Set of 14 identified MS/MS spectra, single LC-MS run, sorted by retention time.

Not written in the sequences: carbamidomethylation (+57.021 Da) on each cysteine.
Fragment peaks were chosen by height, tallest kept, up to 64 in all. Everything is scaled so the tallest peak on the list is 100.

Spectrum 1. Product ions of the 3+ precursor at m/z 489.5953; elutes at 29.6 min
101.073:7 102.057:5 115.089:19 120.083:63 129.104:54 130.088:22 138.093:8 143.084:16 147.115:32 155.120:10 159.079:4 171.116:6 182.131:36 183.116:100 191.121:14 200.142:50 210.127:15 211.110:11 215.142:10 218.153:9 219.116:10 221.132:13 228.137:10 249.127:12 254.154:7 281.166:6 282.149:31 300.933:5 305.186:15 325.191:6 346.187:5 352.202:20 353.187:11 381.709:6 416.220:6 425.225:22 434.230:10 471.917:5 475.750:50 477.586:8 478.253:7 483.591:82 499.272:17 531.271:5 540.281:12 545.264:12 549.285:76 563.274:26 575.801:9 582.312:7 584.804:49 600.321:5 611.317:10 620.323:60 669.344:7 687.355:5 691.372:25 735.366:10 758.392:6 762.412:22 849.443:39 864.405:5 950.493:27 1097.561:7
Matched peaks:
a1 101.073
immonium E 102.057
int. AA-CO 115.089
immonium F 120.083
y1-H2O 129.104
y1-NH3 130.088
int. AA 143.084
y1 147.115
int. SA 159.079
int. VA 171.116
int. AF-CO 191.121
a2 200.142
b2-H2O 210.127
b2-NH3 211.110
y2 218.153
int. AF 219.116
int. FT-CO 221.132
b2 228.137
int. FT 249.127
b3-H2O 281.166
b3-NH3 282.149
y3 305.186
y6^2 346.187
b4-H2O 352.202
b4-NH3 353.187
y7^2 381.709
y4-H2O 416.220
y8^2 425.225
y4 434.230
y9^2 475.750
precursor-H2O^3 483.591
b5-H2O 499.272
y10-H2O^2 540.281
y5-H2O 545.264
y10^2 549.285
y5 563.274
y11-H2O^2 575.801
y11^2 584.804
b6-H2O 600.321
y12-H2O^2 611.317
y12^2 620.323
b7-H2O 687.355
y6 691.372
b8-H2O 758.392
y7 762.412
y8 849.443
y9 950.493
y10 1097.561
Call: QVAAFTSAKEESAK
Assignment confidence: very high
Elemental formula: C63H103N17O23
Precursor mass error: +15.5 ppm
Share of listed intensity explained: 82%
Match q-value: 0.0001
Observed mass: 1465.764 Da

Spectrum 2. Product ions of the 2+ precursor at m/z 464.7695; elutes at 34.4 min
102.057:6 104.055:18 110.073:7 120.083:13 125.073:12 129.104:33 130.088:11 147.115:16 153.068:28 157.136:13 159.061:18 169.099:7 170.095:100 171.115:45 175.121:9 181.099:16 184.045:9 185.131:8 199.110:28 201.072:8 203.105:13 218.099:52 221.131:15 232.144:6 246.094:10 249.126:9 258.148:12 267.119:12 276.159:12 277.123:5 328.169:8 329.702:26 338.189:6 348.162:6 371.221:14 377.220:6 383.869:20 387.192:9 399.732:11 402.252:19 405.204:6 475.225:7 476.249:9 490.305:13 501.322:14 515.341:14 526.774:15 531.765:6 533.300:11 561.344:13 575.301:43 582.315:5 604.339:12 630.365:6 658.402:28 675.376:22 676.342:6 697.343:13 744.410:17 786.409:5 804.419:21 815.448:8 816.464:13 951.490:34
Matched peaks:
immonium E 102.057
a2 157.136
y1 175.121
b2 185.131
y2 232.144
y4 402.252
y5 501.322
y6 630.365
y7 744.410
y8 815.448
Call: LANEVGLGR
Assignment confidence: high
Elemental formula: C39H69N13O13
Precursor mass error: +11.5 ppm
Share of listed intensity explained: 11%
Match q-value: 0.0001
Observed mass: 927.524 Da
Apparently also in the isolation window: NMPTFEAAKEEK [z=3] - y1 147.115, b2 246.094, y2 276.159, y3 405.204, y4 533.300, y5 604.339, y6 675.376, y7 804.419, y8 951.490

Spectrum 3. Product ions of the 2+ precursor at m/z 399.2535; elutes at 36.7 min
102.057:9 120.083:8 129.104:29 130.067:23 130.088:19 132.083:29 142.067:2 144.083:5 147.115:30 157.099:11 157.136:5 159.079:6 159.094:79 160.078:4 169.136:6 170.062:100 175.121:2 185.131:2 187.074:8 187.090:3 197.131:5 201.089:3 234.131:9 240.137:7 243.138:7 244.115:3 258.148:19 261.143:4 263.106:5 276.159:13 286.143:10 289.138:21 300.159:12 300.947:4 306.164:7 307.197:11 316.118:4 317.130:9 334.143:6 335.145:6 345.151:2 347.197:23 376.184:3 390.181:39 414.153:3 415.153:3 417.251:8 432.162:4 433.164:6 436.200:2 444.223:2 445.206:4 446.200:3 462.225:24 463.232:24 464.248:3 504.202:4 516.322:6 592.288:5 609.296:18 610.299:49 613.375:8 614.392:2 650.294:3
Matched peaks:
immonium E 102.057
a2 157.136
y1 175.121
b2 185.131
y3 417.251
y4 516.322
y5 613.375
Call: LAPVLER
Assignment confidence: high
Elemental formula: C36H64N10O10
Precursor mass error: +14.7 ppm
Share of listed intensity explained: 5%
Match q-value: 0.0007
Observed mass: 796.492 Da

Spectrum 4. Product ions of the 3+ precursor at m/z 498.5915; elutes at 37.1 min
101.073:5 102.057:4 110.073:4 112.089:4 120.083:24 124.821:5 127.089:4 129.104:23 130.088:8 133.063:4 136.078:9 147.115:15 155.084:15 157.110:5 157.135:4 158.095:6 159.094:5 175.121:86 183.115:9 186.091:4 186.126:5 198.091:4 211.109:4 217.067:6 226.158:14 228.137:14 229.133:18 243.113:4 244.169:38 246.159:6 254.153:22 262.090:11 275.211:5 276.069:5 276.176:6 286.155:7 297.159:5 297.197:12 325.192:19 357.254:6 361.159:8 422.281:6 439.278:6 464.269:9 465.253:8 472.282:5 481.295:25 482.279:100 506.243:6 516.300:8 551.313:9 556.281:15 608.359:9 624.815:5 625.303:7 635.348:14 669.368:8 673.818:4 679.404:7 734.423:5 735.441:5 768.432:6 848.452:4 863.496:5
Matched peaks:
immonium Q 101.073
immonium E 102.057
immonium F 120.083
y1-H2O 129.104
y1-NH3 130.088
y1 147.115
immonium W 159.094
b2-NH3 211.109
b2 228.137
y2 275.211
y3 422.281
y4 608.359
y10-H2O^2 624.815
y10-NH3^2 625.303
y5 679.404
Call: LNQENSEAWFKK
Assignment confidence: high
Elemental formula: C67H100N18O21
Precursor mass error: +14.5 ppm
Share of listed intensity explained: 19%
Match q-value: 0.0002
Observed mass: 1492.753 Da

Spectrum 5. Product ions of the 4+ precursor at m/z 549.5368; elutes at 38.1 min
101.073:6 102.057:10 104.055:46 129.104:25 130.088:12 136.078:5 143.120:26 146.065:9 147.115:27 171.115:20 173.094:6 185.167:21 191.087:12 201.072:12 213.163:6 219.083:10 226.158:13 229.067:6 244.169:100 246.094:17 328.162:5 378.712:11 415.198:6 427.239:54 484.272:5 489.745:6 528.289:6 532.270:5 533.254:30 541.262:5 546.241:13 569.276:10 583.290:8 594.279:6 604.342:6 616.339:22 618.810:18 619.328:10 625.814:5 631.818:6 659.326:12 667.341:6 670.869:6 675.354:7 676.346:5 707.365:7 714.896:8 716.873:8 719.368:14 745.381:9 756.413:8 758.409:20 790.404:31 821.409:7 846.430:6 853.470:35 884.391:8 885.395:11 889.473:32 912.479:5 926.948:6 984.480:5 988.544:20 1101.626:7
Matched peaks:
immonium E 102.057
y1-H2O 129.104
y1-NH3 130.088
a2 143.120
y1 147.115
b2 171.115
y2-H2O 226.158
y2 244.169
b11^2 583.290
y6 616.339
b12^2 618.810
b13^2 675.354
b14-H2O^2 716.873
y7 745.381
b15^2 790.404
y8 846.430
Call: VAEGDTIHRGEALTEGSIDPK
Assignment confidence: high
Elemental formula: C92H151N27O35
Precursor mass error: +14.3 ppm
Share of listed intensity explained: 38%
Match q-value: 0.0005
Observed mass: 2194.118 Da
Apparently also in the isolation window: MSAQQIVVADEEKAK [z=3] - b2 219.083, b5 546.241, y5 604.342, b6 659.326, y6 719.368, y8 889.473, y9 988.544, y10 1101.626

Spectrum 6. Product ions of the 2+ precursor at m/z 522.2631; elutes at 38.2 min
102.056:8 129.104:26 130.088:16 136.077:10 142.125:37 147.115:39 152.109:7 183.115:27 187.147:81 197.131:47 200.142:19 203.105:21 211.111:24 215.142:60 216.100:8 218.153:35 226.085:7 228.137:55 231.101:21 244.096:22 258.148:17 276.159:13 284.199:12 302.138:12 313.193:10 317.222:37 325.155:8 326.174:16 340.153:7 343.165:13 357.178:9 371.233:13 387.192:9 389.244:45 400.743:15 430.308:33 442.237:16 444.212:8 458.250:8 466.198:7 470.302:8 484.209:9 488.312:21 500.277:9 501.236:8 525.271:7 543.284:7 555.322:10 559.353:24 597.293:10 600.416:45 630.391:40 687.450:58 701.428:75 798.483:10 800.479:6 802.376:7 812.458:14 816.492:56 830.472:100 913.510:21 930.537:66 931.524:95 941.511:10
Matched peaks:
y1-H2O 129.104
y1-NH3 130.088
immonium Y 136.077
y1 147.115
b3-NH3 340.153
b3 357.178
y6 802.376
Call: QLDYDYVK
Assignment confidence: high
Elemental formula: C48H70N10O16
Precursor mass error: +13.9 ppm
Share of listed intensity explained: 7%
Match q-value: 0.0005
Observed mass: 1042.512 Da

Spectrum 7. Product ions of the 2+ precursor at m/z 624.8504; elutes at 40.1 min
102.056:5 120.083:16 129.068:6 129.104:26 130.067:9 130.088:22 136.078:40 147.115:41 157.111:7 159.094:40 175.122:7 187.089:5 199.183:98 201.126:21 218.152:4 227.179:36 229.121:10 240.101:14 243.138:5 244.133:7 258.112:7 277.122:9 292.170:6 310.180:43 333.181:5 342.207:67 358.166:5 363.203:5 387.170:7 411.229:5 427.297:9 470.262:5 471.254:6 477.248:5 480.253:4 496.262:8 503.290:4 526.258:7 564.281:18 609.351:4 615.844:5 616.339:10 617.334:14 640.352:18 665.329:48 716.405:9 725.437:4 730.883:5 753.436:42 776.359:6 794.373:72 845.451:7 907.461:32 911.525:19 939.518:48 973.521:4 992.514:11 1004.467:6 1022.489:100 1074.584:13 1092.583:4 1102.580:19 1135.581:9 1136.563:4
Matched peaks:
immonium E 102.056
y1-H2O 129.104
y1-NH3 130.088
immonium Y 136.078
y1 147.115
immonium W 159.094
y2-H2O 292.170
y2 310.180
b8^2 470.262
y3 496.262
y4 609.351
precursor-H2O^2 615.844
precursor-NH3^2 616.339
b6 640.352
a7 725.437
b7 753.436
a8 911.525
b8 939.518
y9-H2O 1074.584
y9 1092.583
b9 1102.580
Call: RPISGELWYK
Assignment confidence: very high
Elemental formula: C59H89N15O15
Precursor mass error: +16.0 ppm
Share of listed intensity explained: 37%
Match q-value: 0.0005
Observed mass: 1247.686 Da
Apparently also in the isolation window: LLDIETSNTSR [z=2] - y1 175.122, b2 227.179, b3 342.207, y3 363.203, y4 477.248, y5 564.281, y6 665.329, y7 794.373, y8 907.461, y9 1022.489, y10 1135.581

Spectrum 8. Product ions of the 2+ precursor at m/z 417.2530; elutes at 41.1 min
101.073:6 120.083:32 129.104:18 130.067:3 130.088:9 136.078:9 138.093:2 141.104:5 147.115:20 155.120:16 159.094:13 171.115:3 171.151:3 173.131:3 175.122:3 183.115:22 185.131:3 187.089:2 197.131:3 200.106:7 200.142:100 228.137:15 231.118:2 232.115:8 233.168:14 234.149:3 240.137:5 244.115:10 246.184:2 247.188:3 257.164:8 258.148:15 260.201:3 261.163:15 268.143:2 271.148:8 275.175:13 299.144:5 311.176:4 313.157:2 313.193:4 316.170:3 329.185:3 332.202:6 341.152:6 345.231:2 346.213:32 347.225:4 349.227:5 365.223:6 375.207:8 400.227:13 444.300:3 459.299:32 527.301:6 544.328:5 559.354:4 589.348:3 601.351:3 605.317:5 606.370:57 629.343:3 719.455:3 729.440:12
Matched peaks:
immonium Q 101.073
immonium F 120.083
y1-H2O 129.104
y1-NH3 130.088
y1 147.115
int. LA 185.131
int. AQ 200.106
a2 200.142
b2 228.137
int. LF-CO 233.168
y2-H2O 257.164
y2-NH3 258.148
int. LF 261.163
y2 275.175
int. LAQ 313.193
y3-NH3 329.185
int. FLA 332.202
y3 346.213
b3 375.207
y4 459.299
y5-NH3 589.348
y5 606.370
y6 719.455
Call: NLFLAQK
Assignment confidence: very high
Elemental formula: C39H64N10O10
Precursor mass error: +12.9 ppm
Share of listed intensity explained: 65%
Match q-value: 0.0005
Observed mass: 832.491 Da

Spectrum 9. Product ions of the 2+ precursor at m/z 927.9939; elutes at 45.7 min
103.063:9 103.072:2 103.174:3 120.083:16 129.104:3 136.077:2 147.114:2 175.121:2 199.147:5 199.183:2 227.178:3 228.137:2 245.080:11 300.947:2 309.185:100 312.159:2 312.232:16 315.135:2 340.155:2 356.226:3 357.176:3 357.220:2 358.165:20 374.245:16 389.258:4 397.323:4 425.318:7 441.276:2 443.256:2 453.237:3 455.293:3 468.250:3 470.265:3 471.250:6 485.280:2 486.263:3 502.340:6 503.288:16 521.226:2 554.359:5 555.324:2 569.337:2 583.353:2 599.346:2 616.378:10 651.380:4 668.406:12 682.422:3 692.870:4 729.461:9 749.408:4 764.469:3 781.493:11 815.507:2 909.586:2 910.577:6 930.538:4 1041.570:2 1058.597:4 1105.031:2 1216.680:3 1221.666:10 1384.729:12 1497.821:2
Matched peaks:
y1-H2O 129.104
immonium Y 136.077
y1 147.114
b2 245.080
b3-H2O 340.155
b3 358.165
y3 389.258
a4 443.256
b4-H2O 453.237
b4 471.250
y4 502.340
y11^2 692.870
y12^2 749.408
y7 815.507
y8 930.538
y9-NH3 1041.570
y9 1058.597
y10 1221.666
y11 1384.729
y12 1497.821
Call: EDIIYYQDEAILNKK
Assignment confidence: very high
Elemental formula: C84H131N19O28
Precursor mass error: +17.3 ppm
Share of listed intensity explained: 25%
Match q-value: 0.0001
Observed mass: 1853.973 Da

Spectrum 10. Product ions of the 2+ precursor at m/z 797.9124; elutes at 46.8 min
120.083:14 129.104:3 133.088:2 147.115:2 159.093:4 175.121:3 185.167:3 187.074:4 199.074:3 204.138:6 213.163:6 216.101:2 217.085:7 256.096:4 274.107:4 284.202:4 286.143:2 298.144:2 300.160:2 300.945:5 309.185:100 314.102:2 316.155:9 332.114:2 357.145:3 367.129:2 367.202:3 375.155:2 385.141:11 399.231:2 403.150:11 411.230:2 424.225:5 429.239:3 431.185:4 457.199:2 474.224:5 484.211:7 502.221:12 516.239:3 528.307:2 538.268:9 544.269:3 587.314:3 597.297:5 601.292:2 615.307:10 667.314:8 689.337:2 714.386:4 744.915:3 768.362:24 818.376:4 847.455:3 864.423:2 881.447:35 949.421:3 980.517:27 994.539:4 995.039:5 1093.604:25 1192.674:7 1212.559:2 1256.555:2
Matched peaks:
y1-H2O 129.104
y1 147.115
int. VL-CO 185.167
b2 187.074
int. SE-H2O 199.074
y2 204.138
int. VL 213.163
int. SE 217.085
b3-H2O 256.096
b3 274.107
int. SEV-H2O 298.144
int. DSE-H2O 314.102
int. SEV 316.155
int. DSE 332.114
y3 367.202
a4 375.155
b4-H2O 385.141
b4 403.150
y4 424.225
int. SEVL 429.239
int. DSEV 431.185
a5 474.224
b5-H2O 484.211
b5 502.221
y5 538.268
a6 587.314
b6-H2O 597.297
b6 615.307
y6 667.314
y7 768.362
y8-NH3 864.423
y8 881.447
y9 980.517
y10 1093.604
y11 1192.674
Call: ADSEVLVITENGYGK
Assignment confidence: very high
Elemental formula: C69H111N17O26
Precursor mass error: +13.6 ppm
Share of listed intensity explained: 59%
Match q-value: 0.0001
Observed mass: 1593.810 Da

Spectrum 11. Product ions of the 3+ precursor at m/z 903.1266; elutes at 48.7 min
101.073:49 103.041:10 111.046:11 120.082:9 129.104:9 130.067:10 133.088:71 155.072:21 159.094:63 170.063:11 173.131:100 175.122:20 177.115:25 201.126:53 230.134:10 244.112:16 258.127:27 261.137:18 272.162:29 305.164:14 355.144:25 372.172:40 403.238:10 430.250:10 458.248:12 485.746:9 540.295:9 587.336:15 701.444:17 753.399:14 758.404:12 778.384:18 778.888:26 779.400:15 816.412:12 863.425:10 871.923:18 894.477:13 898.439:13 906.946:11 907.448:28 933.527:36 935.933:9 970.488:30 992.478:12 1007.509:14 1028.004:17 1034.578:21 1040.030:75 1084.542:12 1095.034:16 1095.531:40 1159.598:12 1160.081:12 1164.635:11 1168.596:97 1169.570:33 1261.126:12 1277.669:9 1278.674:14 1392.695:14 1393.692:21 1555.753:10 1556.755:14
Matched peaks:
immonium Q 101.073
immonium F 120.082
y1-H2O 129.104
immonium W 159.094
b2 244.112
b3-NH3 355.144
b3 372.172
y4 403.238
y9^2 485.746
y5 540.295
y7 758.404
y23^3 779.400
y18^2 935.933
y9 970.488
y19^2 992.478
y20^2 1028.004
y21^2 1084.542
y23-H2O^2 1159.598
y23-NH3^2 1160.081
y23^2 1168.596
y25^2 1261.126
Call: WGQPAIAITDHGGAQSFPDAFHAGQK
Assignment confidence: high
Elemental formula: C122H175N35O36
Precursor mass error: +23.6 ppm
Share of listed intensity explained: 33%
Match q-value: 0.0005
Observed mass: 2706.358 Da

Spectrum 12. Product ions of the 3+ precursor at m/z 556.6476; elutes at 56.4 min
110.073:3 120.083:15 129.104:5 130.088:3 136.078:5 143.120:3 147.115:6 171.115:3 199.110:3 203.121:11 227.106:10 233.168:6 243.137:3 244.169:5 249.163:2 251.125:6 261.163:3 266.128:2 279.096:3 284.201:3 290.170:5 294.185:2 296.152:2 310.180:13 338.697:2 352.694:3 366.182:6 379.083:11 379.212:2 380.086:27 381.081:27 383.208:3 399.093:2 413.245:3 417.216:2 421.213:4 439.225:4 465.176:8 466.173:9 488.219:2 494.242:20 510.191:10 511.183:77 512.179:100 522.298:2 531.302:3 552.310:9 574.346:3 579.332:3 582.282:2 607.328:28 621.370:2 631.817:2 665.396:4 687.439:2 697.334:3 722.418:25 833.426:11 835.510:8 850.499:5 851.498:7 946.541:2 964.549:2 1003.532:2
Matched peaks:
immonium H 110.073
y1-H2O 129.104
y1-NH3 130.088
immonium Y 136.078
y1 147.115
int. IGL 284.201
y2 310.180
b6^2 352.694
b3 366.182
int. LHQ 379.212
int. EIGL 413.245
b7^2 417.216
y3-H2O 421.213
y3 439.225
b4 494.242
y9-H2O^2 522.298
y9^2 531.302
y4 552.310
y10-NH3^2 579.332
b5 607.328
y5 665.396
y6 722.418
b7 833.426
y7 835.510
y8-H2O 946.541
y8 964.549
b9 1003.532
Call: DLHQIPEIGLLEYK
Assignment confidence: very high
Elemental formula: C77H122N18O23
Precursor mass error: +16.7 ppm
Share of listed intensity explained: 32%
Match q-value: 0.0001
Observed mass: 1666.921 Da

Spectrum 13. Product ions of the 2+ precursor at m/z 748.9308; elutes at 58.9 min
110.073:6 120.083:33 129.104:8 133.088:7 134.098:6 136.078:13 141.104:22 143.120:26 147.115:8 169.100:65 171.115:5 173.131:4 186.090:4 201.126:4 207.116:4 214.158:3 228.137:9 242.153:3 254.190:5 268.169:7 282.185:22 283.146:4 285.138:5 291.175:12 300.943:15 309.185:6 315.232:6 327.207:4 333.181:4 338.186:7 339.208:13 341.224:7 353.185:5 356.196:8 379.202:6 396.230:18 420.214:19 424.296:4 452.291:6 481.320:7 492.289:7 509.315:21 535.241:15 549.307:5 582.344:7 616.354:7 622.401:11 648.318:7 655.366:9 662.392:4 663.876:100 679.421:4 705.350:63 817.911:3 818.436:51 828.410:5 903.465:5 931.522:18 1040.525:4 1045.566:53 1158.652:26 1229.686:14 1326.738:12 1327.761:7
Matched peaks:
y1-H2O 129.104
int. PA-CO 141.104
a2 143.120
y1 147.115
int. PA 169.100
b2 171.115
int. IN 228.137
b3 268.169
int. IPA 282.185
y3 333.181
b4 339.208
int. INL 341.224
int. PAIN 396.230
y4 420.214
a5 424.296
b5 452.291
int. PAINL 509.315
y5 535.241
b6-NH3 549.307
int. PAINLL 622.401
y13-NH3^2 655.366
b7-NH3 662.392
y13^2 663.876
b7 679.421
y7 705.350
y8 818.436
y9 931.522
y10 1045.566
y11 1158.652
y12 1229.686
y13 1326.738
Call: GIPAINLLGIDSGEK
Assignment confidence: very high
Elemental formula: C66H113N17O22
Precursor mass error: +15.0 ppm
Share of listed intensity explained: 74%
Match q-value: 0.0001
Observed mass: 1495.847 Da

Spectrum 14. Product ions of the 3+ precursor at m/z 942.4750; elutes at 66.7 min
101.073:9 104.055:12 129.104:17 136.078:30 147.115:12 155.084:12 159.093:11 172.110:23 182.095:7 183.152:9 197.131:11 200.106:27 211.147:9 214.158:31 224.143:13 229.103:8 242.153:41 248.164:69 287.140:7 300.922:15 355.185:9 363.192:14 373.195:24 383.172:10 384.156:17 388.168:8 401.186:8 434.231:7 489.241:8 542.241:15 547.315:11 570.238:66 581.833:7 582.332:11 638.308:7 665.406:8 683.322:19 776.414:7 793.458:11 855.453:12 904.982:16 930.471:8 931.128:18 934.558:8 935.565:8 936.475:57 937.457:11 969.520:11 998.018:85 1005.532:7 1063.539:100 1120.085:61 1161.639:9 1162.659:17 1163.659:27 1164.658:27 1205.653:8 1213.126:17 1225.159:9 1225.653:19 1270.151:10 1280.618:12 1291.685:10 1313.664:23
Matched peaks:
a1 101.073
immonium M 104.055
y1-H2O 129.104
immonium Y 136.078
y1 147.115
immonium W 159.093
a2 172.110
b2-H2O 182.095
b2 200.106
y2 248.164
b3 287.140
y3 363.192
b4-H2O 383.172
b4-NH3 384.156
int. SNW 388.168
b4 401.186
y4 434.231
y5 547.315
b5-NH3 570.238
b6-NH3 683.322
y13^2 776.414
y15^2 855.453
y16^2 904.982
precursor-H2O^3 936.475
y17^2 969.520
y18^2 998.018
y19^2 1063.539
y20^2 1120.085
y10 1161.639
y21^2 1213.126
y22^2 1270.151
b23-H2O^2 1280.618
y23^2 1313.664
Call: QASNWLMGEVSAYLNSERLELADTK
Assignment confidence: very high
Elemental formula: C122H193N33O42S
Precursor mass error: +11.7 ppm
Share of listed intensity explained: 65%
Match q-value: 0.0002
Observed mass: 2824.403 Da

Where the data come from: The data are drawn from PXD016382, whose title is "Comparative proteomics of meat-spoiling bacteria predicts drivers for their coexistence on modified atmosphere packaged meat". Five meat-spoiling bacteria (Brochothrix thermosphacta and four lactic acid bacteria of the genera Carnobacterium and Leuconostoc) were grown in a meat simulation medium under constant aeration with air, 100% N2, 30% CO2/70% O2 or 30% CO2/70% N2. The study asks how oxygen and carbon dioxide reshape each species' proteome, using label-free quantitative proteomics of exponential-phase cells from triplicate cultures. Sample details: material: bacterial cells; medium: meat simulation medium; time: exponential growth phase. Digestion was done with trypsin. Which instrument and fragmentation? Q Exactive HF-X and HCD.